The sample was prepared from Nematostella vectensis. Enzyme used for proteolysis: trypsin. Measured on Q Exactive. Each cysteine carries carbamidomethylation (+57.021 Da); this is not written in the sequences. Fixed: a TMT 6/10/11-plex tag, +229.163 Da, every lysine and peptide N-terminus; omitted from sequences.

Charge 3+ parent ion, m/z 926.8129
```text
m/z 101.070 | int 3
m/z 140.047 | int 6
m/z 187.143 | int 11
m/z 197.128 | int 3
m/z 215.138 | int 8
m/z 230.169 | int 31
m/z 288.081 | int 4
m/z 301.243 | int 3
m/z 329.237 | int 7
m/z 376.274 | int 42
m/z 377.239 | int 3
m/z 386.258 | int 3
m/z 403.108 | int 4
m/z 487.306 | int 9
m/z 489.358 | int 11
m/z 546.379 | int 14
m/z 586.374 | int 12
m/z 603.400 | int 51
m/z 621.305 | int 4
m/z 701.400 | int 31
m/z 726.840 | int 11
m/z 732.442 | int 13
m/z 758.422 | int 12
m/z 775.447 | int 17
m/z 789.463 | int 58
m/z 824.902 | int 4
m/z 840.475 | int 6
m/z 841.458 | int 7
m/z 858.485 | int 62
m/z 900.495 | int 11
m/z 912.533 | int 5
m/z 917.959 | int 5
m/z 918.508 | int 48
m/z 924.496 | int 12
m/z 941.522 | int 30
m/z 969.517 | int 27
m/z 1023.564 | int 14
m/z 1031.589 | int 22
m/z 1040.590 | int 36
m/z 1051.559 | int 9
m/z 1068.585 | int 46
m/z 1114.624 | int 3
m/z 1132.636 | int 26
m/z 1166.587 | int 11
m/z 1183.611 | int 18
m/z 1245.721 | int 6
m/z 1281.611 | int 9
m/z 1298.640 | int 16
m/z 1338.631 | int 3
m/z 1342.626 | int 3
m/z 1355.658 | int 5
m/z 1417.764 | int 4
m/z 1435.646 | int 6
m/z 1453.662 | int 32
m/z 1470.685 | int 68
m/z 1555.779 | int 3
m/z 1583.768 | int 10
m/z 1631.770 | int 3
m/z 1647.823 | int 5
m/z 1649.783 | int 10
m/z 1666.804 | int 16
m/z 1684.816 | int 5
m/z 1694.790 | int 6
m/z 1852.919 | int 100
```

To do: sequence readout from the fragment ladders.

Precursor neutral mass is 2777.417 Da (m/z 926.8129, charge state 3+).

y series from the C-terminal end, starting value H2O + H+ (19.018):
y1 376.274: +357.256 = K(+229.16)
y2 489.358: +113.084 = L/I
y3 546.379: +57.021 = G
y4 603.400: +57.021 = G
y5 732.442: +129.042 = E
y6 789.463: +57.021 = G
y7 918.508: +129.045 = E
y8 1031.589: +113.081 = L/I
y9 1132.636: +101.047 = T
y10 1245.721: +113.085 = L/I
y12 1417.764: +172.043 = a gap that could be D + G
Step from the final y ion to the whole peptide (MH+): 1360.66 = an unassigned stretch

b ladder as read from the N-terminus, with a proton (1.007) as the base:
b1 329.237: +328.230 = V with the terminal +229.16
b2 386.258: +57.021 = G
b3 487.306: +101.048 = T
b4 586.374: +99.068 = V
b5 701.400: +115.026 = D
b6 758.422: +57.022 = G

Joining the ladders at b 758.422 and y 1417.764: 603.25 = an unassigned stretch

Result: VGTVDG[603.25 Da][172.043 Da]LTLEGEGGLK, incomplete where a mass is shown. Any L could be I.

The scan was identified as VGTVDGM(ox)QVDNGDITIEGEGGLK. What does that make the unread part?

M(ox)QVDN accounts for the 603.25 gap (calc. 603.232).
GD accounts for the 172.043 gap (calc. 172.048).
Whole peptide: calculated 2777.416 Da, measured 2777.417.

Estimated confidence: near certain
Fragment annotation: 376.27 y1; 489.36 y2; 546.38 y3; 603.40 y4; 732.44 y5; 789.46 y6; 918.51 y7; 1031.59 y8; 1132.64 y9; 1245.72 y10; 1417.76 y12; 329.24 b1; 386.26 b2; 487.31 b3; 586.37 b4; 701.40 b5; 758.42 b6; 900.50 y7-18; 1114.62 y9-18; 841.46 b7-64; 969.52 b8-64; 1068.59 b9-64; 1183.61 b10-64; 301.24 a1; 101.07 immonium Q; 230.17 cleaved tag